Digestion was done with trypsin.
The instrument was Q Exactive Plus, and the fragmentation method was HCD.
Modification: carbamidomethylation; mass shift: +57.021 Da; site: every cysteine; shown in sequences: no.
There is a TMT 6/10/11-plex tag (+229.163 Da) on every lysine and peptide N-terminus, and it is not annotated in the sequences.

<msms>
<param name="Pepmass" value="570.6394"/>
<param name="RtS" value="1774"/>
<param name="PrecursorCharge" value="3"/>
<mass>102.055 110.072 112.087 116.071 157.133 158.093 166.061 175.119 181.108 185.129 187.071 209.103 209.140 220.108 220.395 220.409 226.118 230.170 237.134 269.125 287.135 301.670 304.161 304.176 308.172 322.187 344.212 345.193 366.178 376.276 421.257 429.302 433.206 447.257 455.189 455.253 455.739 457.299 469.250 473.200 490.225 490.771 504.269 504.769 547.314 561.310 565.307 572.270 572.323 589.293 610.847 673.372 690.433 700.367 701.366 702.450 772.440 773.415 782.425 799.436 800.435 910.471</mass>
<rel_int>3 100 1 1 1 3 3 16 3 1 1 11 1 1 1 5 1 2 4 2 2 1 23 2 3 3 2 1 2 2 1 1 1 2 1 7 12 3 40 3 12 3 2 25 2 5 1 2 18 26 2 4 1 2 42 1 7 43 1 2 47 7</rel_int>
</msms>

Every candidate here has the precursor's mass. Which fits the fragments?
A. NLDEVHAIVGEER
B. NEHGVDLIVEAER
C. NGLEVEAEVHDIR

A
Compare the matched b and y ions: 17 for A, 3 for B and 2 for C.

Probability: 99%
Assignments: 175.119 -> y1, 304.161 -> y2, 433.206 -> y3, 490.225 -> y4, 589.293 -> y5, 773.415 -> y7, 910.471 -> y8, 455.739 -> y8^2+, 344.212 -> b1, 457.299 -> b2, 572.323 -> b3, 701.366 -> b4, 800.435 -> b5, 469.250 -> b6^2+, 504.769 -> b7^2+, 561.310 -> b8^2+, 610.847 -> b9^2+, 158.093 -> y1-NH3, 287.135 -> y2-NH3, 473.200 -> y4-NH3, 572.270 -> y5-NH3, 782.425 -> b5-H2O, 429.302 -> a2, 673.372 -> a4, 772.440 -> a5, 157.133 -> int AI-CO, 181.108 -> int HA-CO, 185.129 -> int AI, 187.071 -> int GE, 209.103 -> int HA, 209.140 -> int VH-CO, 237.134 -> int VH, 308.172 -> int VHA, 322.187 -> int HAI, 366.178 -> int EVH, 421.257 -> int VHAI, 102.055 -> imm(E), 110.072 -> imm(H), 112.087 -> imm(R-NH3), 230.170 -> tag ion